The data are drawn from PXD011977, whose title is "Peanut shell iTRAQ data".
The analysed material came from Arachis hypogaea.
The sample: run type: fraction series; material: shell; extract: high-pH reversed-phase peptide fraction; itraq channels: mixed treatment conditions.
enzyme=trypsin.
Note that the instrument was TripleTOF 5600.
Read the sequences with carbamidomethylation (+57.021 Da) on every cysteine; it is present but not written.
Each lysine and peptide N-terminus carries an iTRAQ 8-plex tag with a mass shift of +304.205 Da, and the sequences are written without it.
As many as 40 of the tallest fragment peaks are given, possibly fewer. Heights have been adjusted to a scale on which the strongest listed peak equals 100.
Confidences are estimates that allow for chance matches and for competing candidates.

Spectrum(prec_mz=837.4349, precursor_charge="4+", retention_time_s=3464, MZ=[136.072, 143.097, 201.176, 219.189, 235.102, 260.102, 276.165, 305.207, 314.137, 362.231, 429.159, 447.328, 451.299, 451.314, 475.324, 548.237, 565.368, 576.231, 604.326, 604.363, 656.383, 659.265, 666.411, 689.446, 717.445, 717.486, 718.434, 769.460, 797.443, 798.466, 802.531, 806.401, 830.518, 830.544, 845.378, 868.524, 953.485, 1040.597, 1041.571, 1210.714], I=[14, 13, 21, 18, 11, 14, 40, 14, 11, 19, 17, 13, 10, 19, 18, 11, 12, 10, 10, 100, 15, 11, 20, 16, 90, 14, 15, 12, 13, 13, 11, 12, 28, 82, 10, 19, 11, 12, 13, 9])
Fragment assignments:
451.314 → y1 +K
565.368 → y2 +N
666.411 → y3 +T
797.443 → y4 +M
362.231 → b1 +G
475.324 → b2 +L
604.363 → b3 +E
717.445 → b4 +L
830.518 → b5 +I
447.328 → a2
689.446 → a4
802.531 → a5
314.137 → int(PSE)
Proposed peptides:
1. GLELIPSENFTSVSVMQAVGSVMTNK (confidence 90%)
Explained intensity: 45%; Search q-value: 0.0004